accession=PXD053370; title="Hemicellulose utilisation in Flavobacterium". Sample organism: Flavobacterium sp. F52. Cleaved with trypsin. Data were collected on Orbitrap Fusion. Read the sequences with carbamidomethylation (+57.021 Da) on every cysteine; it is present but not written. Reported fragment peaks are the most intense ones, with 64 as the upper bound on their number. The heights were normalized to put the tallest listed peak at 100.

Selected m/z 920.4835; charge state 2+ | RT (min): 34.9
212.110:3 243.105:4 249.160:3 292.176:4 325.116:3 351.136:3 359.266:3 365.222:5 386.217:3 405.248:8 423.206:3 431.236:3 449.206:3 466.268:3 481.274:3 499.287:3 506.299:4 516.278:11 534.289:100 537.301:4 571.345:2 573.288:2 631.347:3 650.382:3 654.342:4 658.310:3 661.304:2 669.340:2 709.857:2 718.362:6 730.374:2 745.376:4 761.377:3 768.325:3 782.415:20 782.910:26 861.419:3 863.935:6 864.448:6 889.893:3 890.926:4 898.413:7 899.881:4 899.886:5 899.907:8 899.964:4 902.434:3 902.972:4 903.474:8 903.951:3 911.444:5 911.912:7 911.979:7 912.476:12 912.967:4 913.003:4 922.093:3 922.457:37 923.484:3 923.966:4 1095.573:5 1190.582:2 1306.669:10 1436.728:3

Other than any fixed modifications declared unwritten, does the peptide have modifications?
No reportable modification.

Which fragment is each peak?
365.222,y3+ +FAK
466.268,y4+ +T
537.301,y5+ +A
650.382,y6+ +L
1095.573,y10+
1306.669,y12+ +PN
718.362,y13++ +E
782.415,y14++ +K
863.935,y15++ +Y
405.248,b3+ +LYK
534.289,b4+ +E
631.347,b5+ +P
745.376,b6+ +N
1190.582,b10+
709.857,y13-NH3++
516.278,b4-H2O+
249.160,a2+
506.299,a4+
911.979,p-NH3++
782.910,y14++ iso1
912.476,p-NH3++ iso1

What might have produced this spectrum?
LYKEPNPNAYLATFAK [0.99]